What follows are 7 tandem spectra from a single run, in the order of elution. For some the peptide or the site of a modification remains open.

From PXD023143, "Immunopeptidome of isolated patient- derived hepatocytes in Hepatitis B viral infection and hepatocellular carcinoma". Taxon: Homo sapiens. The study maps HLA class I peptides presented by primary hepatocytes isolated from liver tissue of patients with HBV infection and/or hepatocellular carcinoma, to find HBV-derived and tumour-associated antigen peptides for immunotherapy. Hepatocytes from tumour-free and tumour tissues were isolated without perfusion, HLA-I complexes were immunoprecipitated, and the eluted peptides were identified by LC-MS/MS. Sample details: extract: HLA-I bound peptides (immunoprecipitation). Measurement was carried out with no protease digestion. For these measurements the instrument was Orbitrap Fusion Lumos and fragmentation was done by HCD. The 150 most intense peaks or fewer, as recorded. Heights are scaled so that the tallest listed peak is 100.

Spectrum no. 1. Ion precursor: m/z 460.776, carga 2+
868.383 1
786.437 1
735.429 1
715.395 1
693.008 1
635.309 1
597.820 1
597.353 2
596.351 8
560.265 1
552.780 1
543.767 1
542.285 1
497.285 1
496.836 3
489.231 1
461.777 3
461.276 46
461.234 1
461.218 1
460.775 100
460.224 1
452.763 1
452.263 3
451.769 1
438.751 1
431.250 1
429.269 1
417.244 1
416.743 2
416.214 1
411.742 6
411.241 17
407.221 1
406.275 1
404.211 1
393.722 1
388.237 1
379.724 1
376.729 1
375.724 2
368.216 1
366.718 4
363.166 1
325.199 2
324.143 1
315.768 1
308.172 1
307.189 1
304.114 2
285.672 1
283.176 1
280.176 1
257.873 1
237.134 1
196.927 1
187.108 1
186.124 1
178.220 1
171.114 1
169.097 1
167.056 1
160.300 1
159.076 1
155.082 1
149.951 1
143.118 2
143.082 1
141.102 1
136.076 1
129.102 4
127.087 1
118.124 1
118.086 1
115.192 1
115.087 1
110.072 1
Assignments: 118.086 [y1]; 141.102 [a2]; 169.097 [b2]; 171.114 [y2-H2O]; 307.189 [b3-H2O]; 308.172 [b3-NH3]; 325.199 [b3]; 366.718 [b7++]; 368.216 [y7-NH3++]; 393.722 [b8-NH3++]; 416.743 [y8-NH3++]; 417.244 [y8-NH3++ M+1]; 451.769 [parent-H2O++]; 452.263 [parent-NH3++]; 452.763 [parent-NH3++ M+1]; 460.775 [parent++]; 461.276 [parent++ M+1]; 461.777 [parent++ M+2]; 596.351 [y6]; 597.353 [y6 M+1]; 715.395 [b7-NH3]; 735.429 [y7-NH3]; 786.437 [b8-NH3]
Best match: APRPGPRAV
Assignment confidence: 0.50

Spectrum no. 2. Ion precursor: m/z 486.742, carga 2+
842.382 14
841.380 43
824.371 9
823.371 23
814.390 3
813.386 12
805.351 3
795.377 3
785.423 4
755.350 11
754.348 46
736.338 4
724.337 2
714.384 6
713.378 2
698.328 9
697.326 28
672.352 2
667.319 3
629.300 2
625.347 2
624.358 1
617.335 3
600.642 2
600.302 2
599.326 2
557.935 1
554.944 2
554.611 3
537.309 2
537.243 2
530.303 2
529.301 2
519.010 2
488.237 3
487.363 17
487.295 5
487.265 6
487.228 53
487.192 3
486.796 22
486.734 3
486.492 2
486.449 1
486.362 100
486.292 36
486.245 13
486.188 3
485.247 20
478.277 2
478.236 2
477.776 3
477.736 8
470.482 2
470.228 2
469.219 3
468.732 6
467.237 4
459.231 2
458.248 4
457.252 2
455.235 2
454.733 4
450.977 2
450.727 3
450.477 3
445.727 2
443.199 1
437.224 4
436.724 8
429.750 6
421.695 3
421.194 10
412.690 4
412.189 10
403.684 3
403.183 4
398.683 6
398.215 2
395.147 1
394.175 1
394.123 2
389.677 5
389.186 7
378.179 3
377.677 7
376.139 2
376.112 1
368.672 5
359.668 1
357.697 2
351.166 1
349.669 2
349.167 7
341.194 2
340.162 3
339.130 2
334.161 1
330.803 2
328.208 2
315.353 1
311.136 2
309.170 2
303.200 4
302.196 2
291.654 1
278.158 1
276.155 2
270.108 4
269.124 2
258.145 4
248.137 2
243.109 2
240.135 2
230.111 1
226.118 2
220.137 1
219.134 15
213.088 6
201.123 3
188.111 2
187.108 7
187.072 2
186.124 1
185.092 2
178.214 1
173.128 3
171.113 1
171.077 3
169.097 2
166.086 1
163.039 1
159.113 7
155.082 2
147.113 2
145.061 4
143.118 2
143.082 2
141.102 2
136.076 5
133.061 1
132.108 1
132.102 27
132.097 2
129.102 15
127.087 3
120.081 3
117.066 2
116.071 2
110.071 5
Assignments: 117.066 [int(GS-CO)]; 132.102 [y1]; 145.061 [int(GS)]; 185.092 [b2]; 201.123 [y2-H2O]; 213.088 [int(PD)]; 219.134 [y2]; 220.137 [y2 M+1]; 258.145 [y3-H2O]; 270.108 [int(PDG)]; 276.155 [y3]; 291.654 [b6++]; 340.162 [b7-H2O++]; 341.194 [b3]; 349.167 [b7++]; 349.669 [b7++ M+1]; 368.672 [b8-H2O++]; 377.677 [b8++]; 378.179 [b8++ M+1]; 398.215 [b4]; 412.189 [b9-H2O++]; 412.690 [b9-H2O++ M+1]; 421.194 [b9++]; 421.695 [b9++ M+1]; 467.237 [b5-H2O]; 470.228 [y5-H2O]; 477.736 [parent-H2O++]; 478.236 [parent-H2O++ M+1]; 697.326 [b7]; 698.328 [b7 M+1]; 736.338 [b8-H2O]; 754.348 [b8]; 755.350 [b8 M+1]; 813.386 [a9]; 814.390 [a9 M+1]; 823.371 [b9-H2O]; 824.371 [b9-H2O M+1]; 841.380 [b9]; 842.382 [b9 M+1]
Best match: SPRGSPDGSL
Assignment confidence: 0.90

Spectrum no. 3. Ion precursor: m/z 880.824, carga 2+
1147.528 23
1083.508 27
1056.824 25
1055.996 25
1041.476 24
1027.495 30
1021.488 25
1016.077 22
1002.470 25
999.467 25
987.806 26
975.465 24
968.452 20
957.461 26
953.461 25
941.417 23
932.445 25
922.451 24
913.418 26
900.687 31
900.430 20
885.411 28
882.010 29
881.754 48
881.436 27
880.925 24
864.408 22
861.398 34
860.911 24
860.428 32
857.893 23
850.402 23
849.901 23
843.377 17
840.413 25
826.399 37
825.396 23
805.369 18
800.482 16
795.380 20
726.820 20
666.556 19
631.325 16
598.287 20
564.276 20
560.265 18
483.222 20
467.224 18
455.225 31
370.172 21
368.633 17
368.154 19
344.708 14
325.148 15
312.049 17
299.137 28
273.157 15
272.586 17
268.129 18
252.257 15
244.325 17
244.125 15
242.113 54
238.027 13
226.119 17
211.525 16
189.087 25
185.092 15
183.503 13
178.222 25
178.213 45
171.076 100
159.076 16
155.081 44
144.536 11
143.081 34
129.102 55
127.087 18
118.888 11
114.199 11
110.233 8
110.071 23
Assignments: -
Best match: unidentified

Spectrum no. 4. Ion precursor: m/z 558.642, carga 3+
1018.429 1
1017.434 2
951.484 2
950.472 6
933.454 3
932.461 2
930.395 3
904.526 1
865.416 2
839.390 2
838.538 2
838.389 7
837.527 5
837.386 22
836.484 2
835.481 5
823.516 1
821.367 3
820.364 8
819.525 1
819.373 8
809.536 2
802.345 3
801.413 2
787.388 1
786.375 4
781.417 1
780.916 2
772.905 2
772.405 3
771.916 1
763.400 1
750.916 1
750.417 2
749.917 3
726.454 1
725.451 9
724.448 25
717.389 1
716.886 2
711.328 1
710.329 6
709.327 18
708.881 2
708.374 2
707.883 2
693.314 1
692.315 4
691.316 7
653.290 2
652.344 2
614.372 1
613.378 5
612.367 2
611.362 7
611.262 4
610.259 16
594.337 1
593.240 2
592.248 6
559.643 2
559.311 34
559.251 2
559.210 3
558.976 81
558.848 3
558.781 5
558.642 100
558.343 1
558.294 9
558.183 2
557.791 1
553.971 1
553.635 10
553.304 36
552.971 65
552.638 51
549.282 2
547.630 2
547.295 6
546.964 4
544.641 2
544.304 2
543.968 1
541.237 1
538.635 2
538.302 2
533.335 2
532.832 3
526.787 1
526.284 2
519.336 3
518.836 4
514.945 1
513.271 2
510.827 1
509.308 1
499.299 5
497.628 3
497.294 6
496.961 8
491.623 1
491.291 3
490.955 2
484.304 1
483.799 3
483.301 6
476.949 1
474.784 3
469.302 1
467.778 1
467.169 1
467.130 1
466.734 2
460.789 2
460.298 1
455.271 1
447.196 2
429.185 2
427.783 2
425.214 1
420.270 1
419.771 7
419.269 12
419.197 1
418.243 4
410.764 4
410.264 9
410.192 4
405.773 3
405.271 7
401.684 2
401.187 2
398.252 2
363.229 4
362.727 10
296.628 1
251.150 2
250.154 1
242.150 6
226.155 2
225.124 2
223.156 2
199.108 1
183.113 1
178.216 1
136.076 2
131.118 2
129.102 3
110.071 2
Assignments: -
Best match: unassigned

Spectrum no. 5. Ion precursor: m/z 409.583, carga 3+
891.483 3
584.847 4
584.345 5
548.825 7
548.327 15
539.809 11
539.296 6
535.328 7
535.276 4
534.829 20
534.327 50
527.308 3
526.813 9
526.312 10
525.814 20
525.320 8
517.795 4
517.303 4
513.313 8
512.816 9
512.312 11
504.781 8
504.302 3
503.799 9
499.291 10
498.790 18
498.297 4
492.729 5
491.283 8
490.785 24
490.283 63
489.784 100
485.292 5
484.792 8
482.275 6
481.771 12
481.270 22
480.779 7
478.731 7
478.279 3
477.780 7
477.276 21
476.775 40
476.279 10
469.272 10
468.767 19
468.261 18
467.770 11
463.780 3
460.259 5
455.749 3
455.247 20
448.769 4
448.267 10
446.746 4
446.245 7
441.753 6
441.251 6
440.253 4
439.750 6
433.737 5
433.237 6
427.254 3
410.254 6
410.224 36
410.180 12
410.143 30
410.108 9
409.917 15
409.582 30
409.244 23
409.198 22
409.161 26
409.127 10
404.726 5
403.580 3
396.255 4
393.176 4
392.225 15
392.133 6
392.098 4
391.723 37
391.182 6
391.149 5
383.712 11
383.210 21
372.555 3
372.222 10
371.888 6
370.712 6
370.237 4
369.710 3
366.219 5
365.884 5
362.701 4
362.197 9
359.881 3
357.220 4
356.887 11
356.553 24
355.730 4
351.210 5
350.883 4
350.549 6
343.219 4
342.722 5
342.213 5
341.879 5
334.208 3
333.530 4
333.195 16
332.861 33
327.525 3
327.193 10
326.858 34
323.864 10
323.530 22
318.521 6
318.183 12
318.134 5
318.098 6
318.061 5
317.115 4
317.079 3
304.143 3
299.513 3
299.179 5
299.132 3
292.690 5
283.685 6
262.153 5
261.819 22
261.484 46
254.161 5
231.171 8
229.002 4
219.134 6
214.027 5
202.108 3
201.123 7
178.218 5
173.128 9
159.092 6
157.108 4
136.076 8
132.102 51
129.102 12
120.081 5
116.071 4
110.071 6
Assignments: 132.102 [y1]; 231.171 [y2]; 254.161 [b2]; 283.685 [b4++]; 334.208 [b5++]; 383.210 [b6-NH3++]; 383.712 [b6-NH3++ M+1]; 391.723 [b6++]; 392.225 [b6++ M+1]; 403.580 [parent-H2O+++]; 409.582 [parent+++]; 409.917 [parent+++ M+1]; 439.750 [b7-NH3++]; 440.253 [b7-NH3++ M+1]; 448.267 [b7++]; 448.769 [b7++ M+1]; 489.784 [b8-H2O++]; 490.283 [b8-H2O++ M+1]; 490.785 [b8-H2O++ M+2]; 491.283 [b8-H2O++ M+3]; 498.790 [b8++]; 499.291 [b8++ M+1]; 527.308 [y9-NH3++]; 539.809 [b9-NH3++]; 548.327 [b9++]; 548.825 [b9++ M+1]
Best match: RPRRTDLTVL
Assignment confidence: 0.95

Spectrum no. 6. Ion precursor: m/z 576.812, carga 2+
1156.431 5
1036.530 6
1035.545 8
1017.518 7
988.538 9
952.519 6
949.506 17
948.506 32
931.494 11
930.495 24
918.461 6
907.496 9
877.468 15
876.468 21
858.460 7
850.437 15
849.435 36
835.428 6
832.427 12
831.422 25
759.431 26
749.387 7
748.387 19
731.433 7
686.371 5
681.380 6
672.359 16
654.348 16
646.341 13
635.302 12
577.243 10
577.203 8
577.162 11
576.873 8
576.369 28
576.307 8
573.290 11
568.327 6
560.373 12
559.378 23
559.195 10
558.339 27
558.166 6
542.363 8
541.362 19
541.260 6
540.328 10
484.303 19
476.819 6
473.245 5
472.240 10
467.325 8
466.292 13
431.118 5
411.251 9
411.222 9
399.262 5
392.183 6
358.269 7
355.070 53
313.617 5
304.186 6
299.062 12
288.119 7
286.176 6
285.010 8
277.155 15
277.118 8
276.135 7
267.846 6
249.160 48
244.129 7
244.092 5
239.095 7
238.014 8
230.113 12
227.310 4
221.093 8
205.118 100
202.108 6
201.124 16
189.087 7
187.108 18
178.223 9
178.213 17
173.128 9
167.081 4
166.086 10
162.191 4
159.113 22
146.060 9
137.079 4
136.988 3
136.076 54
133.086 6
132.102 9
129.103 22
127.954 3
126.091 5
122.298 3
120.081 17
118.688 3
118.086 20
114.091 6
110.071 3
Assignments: 118.086 [y1]; 136.076 [immonium Y]; 137.079 [immonium Y M+1]; 187.108 [y2-H2O]; 205.118 [y2]; 472.240 [b4]; 473.245 [b4 M+1]; 654.348 [b6-H2O]; 672.359 [b6]; 681.380 [y6]; 930.495 [b8-H2O]; 931.494 [b8-H2O M+1]; 948.506 [b8]; 949.506 [b8 M+1]; 1017.518 [b9-H2O]; 1035.545 [b9]
Best match: KVDELSLYSV
Assignment confidence: 0.80

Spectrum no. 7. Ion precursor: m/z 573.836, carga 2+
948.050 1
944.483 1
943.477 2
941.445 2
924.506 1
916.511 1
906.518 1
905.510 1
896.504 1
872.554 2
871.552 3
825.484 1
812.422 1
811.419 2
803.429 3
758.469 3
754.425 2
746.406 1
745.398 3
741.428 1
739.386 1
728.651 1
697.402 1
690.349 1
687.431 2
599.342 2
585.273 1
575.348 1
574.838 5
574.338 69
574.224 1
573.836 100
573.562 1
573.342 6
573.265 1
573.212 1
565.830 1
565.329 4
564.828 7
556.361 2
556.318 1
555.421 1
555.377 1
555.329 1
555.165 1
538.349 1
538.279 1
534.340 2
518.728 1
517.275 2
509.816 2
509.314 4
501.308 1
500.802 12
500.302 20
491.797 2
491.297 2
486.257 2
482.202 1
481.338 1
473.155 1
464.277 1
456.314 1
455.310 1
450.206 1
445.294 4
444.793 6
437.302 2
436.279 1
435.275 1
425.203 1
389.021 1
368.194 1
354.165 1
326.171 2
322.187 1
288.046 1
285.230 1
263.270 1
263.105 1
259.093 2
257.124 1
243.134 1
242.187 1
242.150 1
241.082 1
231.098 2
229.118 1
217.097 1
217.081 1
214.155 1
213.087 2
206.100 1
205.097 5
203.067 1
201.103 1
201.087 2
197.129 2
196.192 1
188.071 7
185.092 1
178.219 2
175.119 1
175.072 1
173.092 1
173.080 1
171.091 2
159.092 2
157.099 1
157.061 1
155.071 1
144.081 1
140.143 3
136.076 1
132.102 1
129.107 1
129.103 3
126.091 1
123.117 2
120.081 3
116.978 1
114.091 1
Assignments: 120.081 [immonium F]; 175.119 [y1]; 214.155 [a2]; 242.150 [b2]; 322.187 [y2]; 435.275 [y3]; 534.340 [y4]; 564.828 [parent-H2O++]; 565.329 [parent-H2O++ M+1]; 565.830 [parent-H2O++ M+2]; 573.836 [parent++]; 574.338 [parent++ M+1]; 574.838 [parent++ M+2]; 825.484 [b7]
Best match: LQDQKVLFR
Assignment confidence: 0.50